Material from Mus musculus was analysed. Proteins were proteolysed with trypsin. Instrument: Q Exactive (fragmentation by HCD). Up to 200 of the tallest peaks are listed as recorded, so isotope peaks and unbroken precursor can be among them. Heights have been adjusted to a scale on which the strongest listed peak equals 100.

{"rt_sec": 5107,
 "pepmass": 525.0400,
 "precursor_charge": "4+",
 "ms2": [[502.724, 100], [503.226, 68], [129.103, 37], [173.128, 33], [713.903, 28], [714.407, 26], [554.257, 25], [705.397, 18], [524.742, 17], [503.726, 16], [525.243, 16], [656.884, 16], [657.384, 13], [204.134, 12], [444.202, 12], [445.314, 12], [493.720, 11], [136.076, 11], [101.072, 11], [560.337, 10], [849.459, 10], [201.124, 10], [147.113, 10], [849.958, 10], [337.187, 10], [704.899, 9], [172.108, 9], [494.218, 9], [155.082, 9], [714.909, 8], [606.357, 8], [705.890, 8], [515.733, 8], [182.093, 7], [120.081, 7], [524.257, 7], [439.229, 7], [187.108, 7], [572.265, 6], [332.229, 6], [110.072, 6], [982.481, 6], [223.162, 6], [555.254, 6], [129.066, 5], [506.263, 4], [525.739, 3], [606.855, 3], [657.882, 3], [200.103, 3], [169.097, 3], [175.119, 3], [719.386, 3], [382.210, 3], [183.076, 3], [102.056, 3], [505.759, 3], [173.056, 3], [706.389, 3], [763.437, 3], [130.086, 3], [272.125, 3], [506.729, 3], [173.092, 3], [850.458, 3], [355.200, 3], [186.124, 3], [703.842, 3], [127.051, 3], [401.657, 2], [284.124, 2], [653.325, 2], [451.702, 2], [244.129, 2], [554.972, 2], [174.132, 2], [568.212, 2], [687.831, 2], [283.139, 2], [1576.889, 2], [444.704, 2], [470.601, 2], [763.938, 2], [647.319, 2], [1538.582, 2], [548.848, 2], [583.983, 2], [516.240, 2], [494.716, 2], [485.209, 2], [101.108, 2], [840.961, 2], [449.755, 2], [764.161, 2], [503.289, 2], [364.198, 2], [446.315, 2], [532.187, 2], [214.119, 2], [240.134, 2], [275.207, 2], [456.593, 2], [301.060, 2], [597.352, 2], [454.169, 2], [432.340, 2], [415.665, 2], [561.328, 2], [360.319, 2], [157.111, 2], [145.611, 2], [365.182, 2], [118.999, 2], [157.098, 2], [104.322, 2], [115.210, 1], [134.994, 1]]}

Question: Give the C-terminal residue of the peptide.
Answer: Lysine, written K.

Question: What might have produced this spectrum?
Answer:
1) QATVGDVNTDRPGLLDLKGK: confident

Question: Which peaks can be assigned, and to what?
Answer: 101.072 a1, 101.108 K immonium, 129.103 y1-H2O, 130.086 y1-NH3, 147.113 y1, 172.108 a2, 182.093 b2-H2O, 183.076 b2-NH3, 186.124 y2-H2O, 187.108 y2-NH3, 200.103 b2, 204.134 y2, 223.162 y4++, 272.125 VGD internal, 283.139 b3-H2O, 284.124 b3-NH3, 332.229 y3, 382.210 b4-H2O, 439.229 b5-H2O, 445.314 y4, 446.315 y4 M+1, 548.848 y10++, 554.257 b6-H2O, 560.337 y5, 572.265 b6, 597.352 y11-H2O++, 606.357 y11++, 606.855 y11++ M+1, 647.319 b13-H2O++, 653.325 b7-H2O, 656.884 y12++, 657.384 y12++ M+1, 657.882 y12++ M+2, 704.899 y13-H2O++, 705.397 y13-NH3++, 713.903 y13++, 714.407 y13++ M+1, 714.909 y13++ M+2, 763.437 y14++, 763.938 y14++ M+1, 849.459 y16++, 849.958 y16++ M+1, 850.458 y16++ M+2